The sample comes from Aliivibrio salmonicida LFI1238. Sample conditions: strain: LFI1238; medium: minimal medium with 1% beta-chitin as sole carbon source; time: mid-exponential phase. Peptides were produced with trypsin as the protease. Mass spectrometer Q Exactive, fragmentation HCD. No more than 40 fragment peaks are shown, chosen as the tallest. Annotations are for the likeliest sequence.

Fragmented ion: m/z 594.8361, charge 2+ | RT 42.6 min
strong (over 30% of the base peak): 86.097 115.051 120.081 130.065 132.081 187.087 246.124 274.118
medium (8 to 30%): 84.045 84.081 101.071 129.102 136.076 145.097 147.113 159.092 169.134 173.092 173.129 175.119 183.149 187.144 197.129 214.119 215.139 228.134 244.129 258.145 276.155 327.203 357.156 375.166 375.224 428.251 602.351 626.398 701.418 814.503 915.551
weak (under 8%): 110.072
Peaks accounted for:
* 84.045 = Imm-E-H2O
* 84.081 = Imm-K-NH3
* 86.097 = Imm-L/I
* 129.102 = y1-H2O
* 147.113 = y1
* 159.092 = Imm-W
* 187.144 = internal-TL-CO
* 197.129 = internal-TL-H2O
* 214.119 = internal-VN
* 215.139 = internal-TL
* 228.134 = internal-NI
* 246.124 = a2
* 258.145 = y2-H2O
* 274.118 = b2
* 276.155 = y2
* 327.203 = internal-LVN
* 357.156 = b3-H2O
* 375.166 = b3
* 375.224 = y3
* 428.251 = internal-TLVN
* 602.351 = y5
* 701.418 = y6
* 814.503 = y7
* 915.551 = y8
Interpretation: SWTLVNIVEK (99%)
Modifications: none; Elemental formula: C55H89N13O16; Explained intensity: 60%; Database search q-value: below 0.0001; Residues whose order the peaks leave open: S1-W2, N6-I7